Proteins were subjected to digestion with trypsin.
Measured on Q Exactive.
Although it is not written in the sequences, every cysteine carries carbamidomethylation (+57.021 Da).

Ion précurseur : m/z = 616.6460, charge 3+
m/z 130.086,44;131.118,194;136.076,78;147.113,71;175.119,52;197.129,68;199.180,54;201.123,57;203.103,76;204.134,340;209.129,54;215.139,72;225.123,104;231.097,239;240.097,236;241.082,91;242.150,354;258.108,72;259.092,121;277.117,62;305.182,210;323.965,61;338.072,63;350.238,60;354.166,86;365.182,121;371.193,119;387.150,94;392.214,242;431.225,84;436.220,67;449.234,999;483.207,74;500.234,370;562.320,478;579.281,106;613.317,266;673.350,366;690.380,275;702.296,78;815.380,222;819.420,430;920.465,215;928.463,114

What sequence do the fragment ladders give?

Precursor m/z 616.6460, charge 3+, neutral mass 1846.916 Da.

y ions read from the C-terminal end; the starting point is water plus a proton (19.018):
y1 147.113: +128.095 = K
y2 204.134: +57.021 = G
y3 305.182: +101.048 = T
y4 392.214: +87.032 = S
y5 449.234: +57.020 = G
y6 562.320: +113.086 = L/I
y7 690.380: +128.060 = Q
y8 819.420: +129.040 = E
y9 920.465: +101.045 = T
Last y ion to MH+: 927.46 = a gap of unknown composition

b ladder as read from the N-terminus, with a proton (1.007) as the base:
b2 242.150: +241.143 = possibly L/I + Q (order not shown)
b3 371.193: +129.043 = E
b4 500.234: +129.041 = E
b5 613.317: +113.083 = L/I
b7 815.380: +202.063 = possibly A + M, or D + S (order not shown)
b8 928.463: +113.083 = L/I

These steps get as far as [gap 241.143]EEL[gap 202.063]LTEQLGSTGK, leaving the gaps open. L = Leu or Ile.

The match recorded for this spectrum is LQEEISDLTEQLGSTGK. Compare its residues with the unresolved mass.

Gap 241.143 -> LQ (241.143)
Gap 202.063 -> SD (202.059)
Calculated mass 1846.916 Da; observed 1846.916 Da.

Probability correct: 0.99
Ion assignments: 130.086: y1-NH3, 147.113: y1, 197.129: int. LT-H2O, 201.123: int. IS, 203.103: int. TE-CO, 204.134: y2, 215.139: int. LT, 225.123: y5 2+, 231.097: int. TE, 240.097: int. QE-H2O, 241.082: int. EE-H2O, 242.150: b2, 258.108: int. QE, 259.092: int. EE, 305.182: y3, 354.166: b3-NH3, 371.193: b3, 387.150: int. QEE, 392.214: y4, 431.225: y5-H2O, 449.234: y5, 483.207: b4-NH3, 500.234: b4, 562.320: y6, 613.317: b5, 673.350: y7-NH3, 690.380: y7, 815.380: b7, 819.420: y8, 920.465: y9, 928.463: b8